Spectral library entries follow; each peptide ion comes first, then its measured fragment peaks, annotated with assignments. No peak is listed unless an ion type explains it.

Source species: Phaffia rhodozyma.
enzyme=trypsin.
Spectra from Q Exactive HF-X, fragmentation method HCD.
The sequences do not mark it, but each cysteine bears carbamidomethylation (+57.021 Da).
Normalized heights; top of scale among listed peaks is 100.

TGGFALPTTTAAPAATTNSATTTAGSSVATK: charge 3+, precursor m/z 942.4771
120.081;13% F immonium,
147.113;14% y1,
169.097;14% int AP,
216.098;15% b3,
240.134;23% int AAP,
248.160;28% y2,
262.119;8% int GGF,
319.197;45% y3,
333.155;13% int GGFA,
335.171;19% a4,
341.182;13% int TAAP,
345.155;8% b4-H2O,
363.166;16% b4,
406.208;22% a5,
416.192;56% b5-H2O,
418.268;12% y4,
434.203;66% b5,
472.240;14% int PTTTA,
505.298;21% y5,
519.292;52% a6,
529.276;100% b6-H2O,
543.277;54% int PTTTAA,
547.287;92% b6,
556.271;10% int PAATTN,
592.328;17% y6,
649.351;79% y7,
720.388;52% y8,
821.436;51% y9,
859.930;10% y19-H2O²⁺,
860.427;11% y19-NH3²⁺,
868.937;20% y19²⁺,
922.485;49% y10,
1000.507;8% b11-H2O,
1018.519;10% b11,
1023.531;79% y11,
1071.547;16% b12-H2O,
1089.558;34% b12,
1094.568;39% y12,
1131.566;15% y25-NH3²⁺,
1181.599;29% y13,
1295.644;30% y14,
1396.692;15% y15,
1497.739;11% y16,
1718.855;12% y19-H2O,
1719.851;18% y19-NH3,
1736.867;18% y19
ID confidence: 0.99

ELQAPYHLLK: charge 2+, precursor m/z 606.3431
110.072;9% H immonium,
129.102;11% y1-H2O,
130.086;12% y1-NH3,
147.113;19% y1,
172.108;8% int QA-CO,
200.103;10% int QA,
215.139;75% a2,
225.123;34% b2-H2O,
242.150;15% int LQ,
242.186;2% y2-H2O,
243.134;13% b2,
251.150;8% int HL,
260.197;11% y2,
353.182;77% b3-H2O,
364.233;3% int HLL,
371.192;20% b3,
373.281;11% y3,
385.731;17% y6²⁺,
398.182;14% int PYH,
421.249;3% y7²⁺,
424.219;8% b4-H2O,
469.219;6% int APYH,
476.767;25% y8-NH3²⁺,
510.340;21% y4,
511.266;23% int PYHL,
597.338;9% precursor-H2O²⁺,
624.350;21% int PYHLL,
673.403;7% y5,
770.455;100% y6,
821.392;4% b7-H2O,
841.493;57% y7,
934.480;3% b8-H2O,
952.527;22% y8-NH3,
969.551;14% y8,
1047.559;3% b9-H2O
ID confidence: 0.99